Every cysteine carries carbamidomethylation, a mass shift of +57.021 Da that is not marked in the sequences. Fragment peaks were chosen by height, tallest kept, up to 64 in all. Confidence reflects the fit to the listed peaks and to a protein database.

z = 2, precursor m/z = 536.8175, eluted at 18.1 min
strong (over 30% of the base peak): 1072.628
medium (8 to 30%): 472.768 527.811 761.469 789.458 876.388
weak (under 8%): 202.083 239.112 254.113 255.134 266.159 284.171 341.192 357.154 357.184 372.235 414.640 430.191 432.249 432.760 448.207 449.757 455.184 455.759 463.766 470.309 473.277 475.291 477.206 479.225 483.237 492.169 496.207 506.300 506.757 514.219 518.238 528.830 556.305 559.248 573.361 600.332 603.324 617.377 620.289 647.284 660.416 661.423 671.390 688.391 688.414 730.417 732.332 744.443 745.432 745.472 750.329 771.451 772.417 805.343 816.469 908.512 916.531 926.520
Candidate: RTVIFATHK [high, 99%]
Modified residues: none
Elemental formula: C49H81N15O12
Calculated mass: 1071.6189 Da
Mass error: +1.4 ppm
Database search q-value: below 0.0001
Protein's organism: Caulobacter vibrioides
Residues the ladder does not order: T2-I4
Peak labels:
1072.628  p
527.811  p-H2O^2
789.458  b7
761.469  a7
771.451  b7-H2O
926.520  b8
284.171  y2
688.414  b6
470.309  b4
463.766  b8^2
617.377  b5
908.512  b8-H2O
266.159  y2-H2O
603.324  y5
671.390  b6-NH3
449.757  y8-H2O^2
660.416  a6
916.531  y8

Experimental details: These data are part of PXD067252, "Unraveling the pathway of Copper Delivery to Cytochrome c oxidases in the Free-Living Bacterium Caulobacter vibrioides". Sample species: Caulobacter vibrioides NA1000. Conditions of this sample: strain: NA1000; material: whole cells. Proteins were subjected to digestion with trypsin. Measurements were performed with timsTOF Pro as the instrument.